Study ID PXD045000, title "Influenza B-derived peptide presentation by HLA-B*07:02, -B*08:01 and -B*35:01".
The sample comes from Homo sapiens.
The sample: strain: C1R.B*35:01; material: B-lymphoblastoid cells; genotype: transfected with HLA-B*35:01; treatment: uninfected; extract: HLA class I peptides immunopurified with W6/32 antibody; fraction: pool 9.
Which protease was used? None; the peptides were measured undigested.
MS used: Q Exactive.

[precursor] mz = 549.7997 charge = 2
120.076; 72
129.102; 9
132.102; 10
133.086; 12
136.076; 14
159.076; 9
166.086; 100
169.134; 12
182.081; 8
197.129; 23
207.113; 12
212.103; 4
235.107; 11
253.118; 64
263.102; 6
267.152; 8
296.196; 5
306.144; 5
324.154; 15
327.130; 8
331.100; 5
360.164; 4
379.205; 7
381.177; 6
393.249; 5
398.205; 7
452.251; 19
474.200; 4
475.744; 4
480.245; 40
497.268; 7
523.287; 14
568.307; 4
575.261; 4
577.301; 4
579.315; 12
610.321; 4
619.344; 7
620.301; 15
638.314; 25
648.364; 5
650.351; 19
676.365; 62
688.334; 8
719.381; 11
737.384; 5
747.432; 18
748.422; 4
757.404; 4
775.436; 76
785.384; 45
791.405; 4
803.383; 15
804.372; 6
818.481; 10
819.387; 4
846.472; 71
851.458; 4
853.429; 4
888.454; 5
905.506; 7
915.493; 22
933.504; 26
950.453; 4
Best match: VPVPPEGVASF [0.99]
Modified residues: none
Formula: C52H79N11O15
Error: +8.3 ppm
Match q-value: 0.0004
Observed mass: 1097.585 Da
Fragment ions: 166.086 is y1; 253.118 is y2; 324.154 is y3; 480.245 is y5; 197.129 is b2; 296.196 is b3; 393.249 is b4; 619.344 is b6; 676.365 is b7; 775.436 is b8; 846.472 is b9; 933.504 is b10; 235.107 is y2-H2O; 306.144 is y3-H2O; 688.334 is y7-H2O; 785.384 is y8-H2O; 915.493 is b10-H2O; 169.134 is a2; 818.481 is a9; 905.506 is a10; 159.076 is int. AS; 381.177 is int. PPEG; 577.301 is int. PVPPEG